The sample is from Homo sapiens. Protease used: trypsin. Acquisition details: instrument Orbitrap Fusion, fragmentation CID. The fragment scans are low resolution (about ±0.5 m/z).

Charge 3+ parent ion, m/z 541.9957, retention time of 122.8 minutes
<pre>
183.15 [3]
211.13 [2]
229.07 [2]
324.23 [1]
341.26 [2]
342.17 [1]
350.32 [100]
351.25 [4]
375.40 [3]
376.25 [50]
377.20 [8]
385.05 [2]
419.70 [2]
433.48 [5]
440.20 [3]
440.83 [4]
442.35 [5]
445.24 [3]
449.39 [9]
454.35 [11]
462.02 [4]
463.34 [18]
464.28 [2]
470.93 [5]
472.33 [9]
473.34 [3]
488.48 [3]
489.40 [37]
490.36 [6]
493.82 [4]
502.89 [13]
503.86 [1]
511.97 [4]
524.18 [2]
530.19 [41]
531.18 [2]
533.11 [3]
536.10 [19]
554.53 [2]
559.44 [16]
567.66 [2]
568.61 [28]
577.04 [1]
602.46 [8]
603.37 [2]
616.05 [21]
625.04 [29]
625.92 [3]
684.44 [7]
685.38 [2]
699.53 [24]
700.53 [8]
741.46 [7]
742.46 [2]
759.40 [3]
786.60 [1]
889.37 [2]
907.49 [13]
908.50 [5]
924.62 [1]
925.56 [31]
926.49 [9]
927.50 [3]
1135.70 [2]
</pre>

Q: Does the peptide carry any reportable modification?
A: Yes. Modification(s): a TMT 6/10/11-plex tag on the N-terminus and a TMT 6/10/11-plex tag on K11.

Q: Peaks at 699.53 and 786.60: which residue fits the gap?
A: Gap 87.07: serine (S), residue mass 87.03.

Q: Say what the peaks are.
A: {"350.32": "y4(2+)", "376.25": "y1", "377.20": "y1+i", "433.48": "y6-H2O(2+)", "442.35": "y6(2+)", "454.35": "b2-H2O or b7-H2O(2+)", "462.02": "y7-H2O(2+)", "463.34": "b7(2+)", "470.93": "y7(2+)", "472.33": "b2", "473.34": "b2+i", "489.40": "y2", "490.36": "y2+i", "502.89": "b8-H2O(2+)", "511.97": "b8(2+)", "536.10": "p-H2O(3+)", "559.44": "b9-H2O(2+)", "568.61": "b9(2+) or y9-NH3(2+)", "602.46": "y3", "603.37": "y3+i", "616.05": "b10-H2O(2+)", "625.04": "b10(2+)", "684.44": "b4", "685.38": "b4+i", "699.53": "y4", "700.53": "y4+i", "741.46": "b5", "742.46": "b5+i", "786.60": "y5", "907.49": "b7-H2O", "908.50": "b7-H2O+i", "925.56": "b7", "926.49": "b7+i", "1135.70": "b9"}

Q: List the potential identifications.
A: (+229.16)-ELPDGPSPLLK(+229.16), 0.99

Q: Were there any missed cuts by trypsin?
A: No missed cleavages.

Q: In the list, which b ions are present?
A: b2, b4, b5, b7, b8, b9 and b10.

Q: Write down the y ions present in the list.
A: y1, y2, y3, y4, y5, y6 and y7.